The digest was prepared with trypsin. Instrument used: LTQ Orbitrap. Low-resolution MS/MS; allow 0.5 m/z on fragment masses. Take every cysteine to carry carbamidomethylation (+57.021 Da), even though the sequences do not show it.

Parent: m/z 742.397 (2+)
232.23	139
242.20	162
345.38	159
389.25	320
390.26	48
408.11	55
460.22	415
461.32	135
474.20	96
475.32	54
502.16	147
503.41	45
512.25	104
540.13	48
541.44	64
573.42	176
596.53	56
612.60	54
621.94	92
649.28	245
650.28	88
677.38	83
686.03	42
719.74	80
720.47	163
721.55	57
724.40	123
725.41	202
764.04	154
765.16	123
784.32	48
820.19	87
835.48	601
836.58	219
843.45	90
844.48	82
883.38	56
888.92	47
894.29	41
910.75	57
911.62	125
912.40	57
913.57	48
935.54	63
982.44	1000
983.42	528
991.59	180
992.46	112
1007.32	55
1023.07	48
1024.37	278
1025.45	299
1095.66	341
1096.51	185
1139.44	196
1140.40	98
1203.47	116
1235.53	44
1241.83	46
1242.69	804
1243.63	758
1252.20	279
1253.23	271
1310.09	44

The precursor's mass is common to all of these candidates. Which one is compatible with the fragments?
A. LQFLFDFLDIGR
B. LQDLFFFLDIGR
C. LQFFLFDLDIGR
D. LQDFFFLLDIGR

A
Matched b and y ions stand at 21 for A, 15 for B, 17 for C and 13 for D.

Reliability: high
Ions assigned:
m/z 232.23: y2
m/z 242.20: b2
m/z 345.38: y3
m/z 389.25: b3
m/z 390.26: b3 13C
m/z 460.22: y4
m/z 461.32: y4 13C
m/z 474.20: a4
m/z 502.16: b4
m/z 573.42: y5
m/z 621.94: y10^2
m/z 649.28: b5
m/z 650.28: b5 13C
m/z 686.03: y11^2
m/z 720.47: y6
m/z 721.55: y6 13C
m/z 835.48: y7
m/z 836.58: y7 13C
m/z 911.62: b7
m/z 982.44: y8
m/z 983.42: y8 13C
m/z 1024.37: b8
m/z 1095.66: y9
m/z 1096.51: y9 13C
m/z 1139.44: b9
m/z 1140.40: b9 13C
m/z 1235.53: b10-NH3
m/z 1242.69: y10
m/z 1243.63: y10 13C